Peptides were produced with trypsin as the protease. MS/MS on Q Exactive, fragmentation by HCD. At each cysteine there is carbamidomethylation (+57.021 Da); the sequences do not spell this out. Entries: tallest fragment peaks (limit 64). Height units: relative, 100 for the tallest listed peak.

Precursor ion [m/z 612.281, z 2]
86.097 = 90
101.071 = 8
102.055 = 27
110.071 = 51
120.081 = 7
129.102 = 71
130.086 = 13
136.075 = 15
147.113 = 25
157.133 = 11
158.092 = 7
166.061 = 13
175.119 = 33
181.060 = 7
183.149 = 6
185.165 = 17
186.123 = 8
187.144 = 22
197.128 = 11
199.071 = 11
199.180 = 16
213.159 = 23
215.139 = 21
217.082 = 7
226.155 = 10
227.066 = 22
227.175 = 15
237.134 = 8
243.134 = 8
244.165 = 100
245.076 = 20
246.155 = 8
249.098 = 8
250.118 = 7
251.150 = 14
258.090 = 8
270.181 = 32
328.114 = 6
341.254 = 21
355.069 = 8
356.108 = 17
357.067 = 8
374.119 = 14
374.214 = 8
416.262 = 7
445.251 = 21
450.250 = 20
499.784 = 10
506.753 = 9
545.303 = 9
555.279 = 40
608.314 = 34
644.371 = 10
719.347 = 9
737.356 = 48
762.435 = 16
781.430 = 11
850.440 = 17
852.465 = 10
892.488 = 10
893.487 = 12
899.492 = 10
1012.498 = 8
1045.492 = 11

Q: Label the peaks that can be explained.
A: y1 +R = 175.119 | y2 +A = 246.155 | y3 +Q = 374.214 | y4 +A = 445.251 | y5 +Y = 608.314 | y6 +E = 737.356 | y7 +I = 850.440 | b2 +ED = 245.076 | b3 +E = 374.119 | y1-NH3 = 158.092 | y6-H2O = 719.347 | b2-H2O = 227.066 | b3-H2O = 356.108 | a1 = 102.055 | a2 = 217.082 | imm. L/I = 86.097 | imm. Q = 101.071 | imm. Y = 136.075

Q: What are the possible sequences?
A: EDEIEYAQAR
Chance of being right: 99%
Other possibilities: none

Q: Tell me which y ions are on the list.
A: y1, y2, y3, y4, y5, y6 and y7.

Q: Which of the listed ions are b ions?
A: b2 and b3.

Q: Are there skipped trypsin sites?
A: No, none.